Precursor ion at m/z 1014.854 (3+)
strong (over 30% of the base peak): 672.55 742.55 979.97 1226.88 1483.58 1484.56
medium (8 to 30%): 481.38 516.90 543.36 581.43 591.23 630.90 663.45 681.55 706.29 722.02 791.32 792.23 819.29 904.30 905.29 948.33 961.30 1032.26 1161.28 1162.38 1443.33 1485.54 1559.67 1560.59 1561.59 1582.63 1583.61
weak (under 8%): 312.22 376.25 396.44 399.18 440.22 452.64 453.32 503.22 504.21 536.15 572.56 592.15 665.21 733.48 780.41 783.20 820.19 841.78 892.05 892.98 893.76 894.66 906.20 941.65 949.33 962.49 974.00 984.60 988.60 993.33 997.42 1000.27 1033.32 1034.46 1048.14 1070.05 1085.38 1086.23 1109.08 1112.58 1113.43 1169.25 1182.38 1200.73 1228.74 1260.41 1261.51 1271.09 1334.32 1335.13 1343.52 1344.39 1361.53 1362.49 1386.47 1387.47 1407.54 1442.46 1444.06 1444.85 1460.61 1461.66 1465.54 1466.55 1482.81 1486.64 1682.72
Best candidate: [TMT6plex]-C[Carbamidomethyl]LC[Carbamidomethyl]QLGAEVTVVPWDHELDSQK[TMT6plex] 99%
Elemental formula: C127[13C]8H214N32[15N]2O41S2
Bond coverage: 17 of 21
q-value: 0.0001
Protein's organism: Mus musculus
Measured neutral mass: 3041.540 Da
Fragment annotation:
- 376.25: y1
- 481.38: b6(2+)
- 503.22: b2
- 516.90: b7(2+)
- 543.36: y7(2+)
- 581.43: b8(2+)
- 591.23: y3
- 592.15: y3 13C
- 630.90: b9(2+)
- 706.29: y4
- 722.02: b11-18(2+)
- 742.55: y10(2+)
- 780.41: b12(2+)
- 791.32: b4
- 819.29: y5
- 820.19: y5 13C
- 892.05: y13(2+)
- 904.30: b5
- 905.29: b5 13C
- 948.33: y6
- 949.33: y6 13C
- 961.30: b6
- 979.97: b15(2+)
- 1032.26: b7 or y16-18(2+)
- 1070.05: y17(2+)
- 1085.38: y7
- 1112.58: b17(2+)
- 1161.28: b8
- 1162.38: b8 13C
- 1226.88: b19(2+)
- 1260.41: b9
- 1261.51: b9 13C
- 1343.52: b10-18
- 1344.39: b10-18 13C
- 1361.53: b10
- 1362.49: b10 13C
- 1386.47: y9
- 1387.47: y9 13C
- 1460.61: b11
- 1461.66: b11 13C
- 1466.55: y10-17
- 1483.58: y10
- 1484.56: y10 13C
- 1559.67: b12
- 1560.59: b12 13C
- 1582.63: y11
- 1583.61: y11 13C

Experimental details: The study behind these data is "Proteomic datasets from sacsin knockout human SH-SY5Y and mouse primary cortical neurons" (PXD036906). The biological source of the sample is Mus musculus. The digestion used trypsin. The peptide ions were fragmented by CID. MS2 resolution: low (0.5 m/z tolerance).